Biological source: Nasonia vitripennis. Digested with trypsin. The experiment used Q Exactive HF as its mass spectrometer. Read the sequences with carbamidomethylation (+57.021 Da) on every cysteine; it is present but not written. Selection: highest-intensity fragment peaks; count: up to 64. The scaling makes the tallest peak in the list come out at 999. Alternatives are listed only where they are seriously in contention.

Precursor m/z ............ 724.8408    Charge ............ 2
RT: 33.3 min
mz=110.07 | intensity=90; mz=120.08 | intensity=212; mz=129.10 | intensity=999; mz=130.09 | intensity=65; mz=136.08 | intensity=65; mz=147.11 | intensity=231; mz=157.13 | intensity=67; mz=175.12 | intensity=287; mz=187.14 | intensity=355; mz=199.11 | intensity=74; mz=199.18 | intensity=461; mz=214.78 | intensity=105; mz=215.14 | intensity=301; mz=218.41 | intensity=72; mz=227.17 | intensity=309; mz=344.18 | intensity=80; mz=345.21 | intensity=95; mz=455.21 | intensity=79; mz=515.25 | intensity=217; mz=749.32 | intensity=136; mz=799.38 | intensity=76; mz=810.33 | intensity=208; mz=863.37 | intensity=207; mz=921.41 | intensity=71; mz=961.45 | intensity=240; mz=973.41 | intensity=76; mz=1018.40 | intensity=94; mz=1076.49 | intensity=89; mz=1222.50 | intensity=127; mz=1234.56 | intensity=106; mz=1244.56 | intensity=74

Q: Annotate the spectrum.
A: y_1 +R at 175.12, y_4 +PNE at 515.25, y_6 +SM(+15.99) at 749.32, y_7 +N at 863.37, b_2 +TL at 215.14, b_3 +E at 344.18, a_2 at 187.14

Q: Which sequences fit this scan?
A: {"TLEELNSM(+15.99)PNER": "near certain"}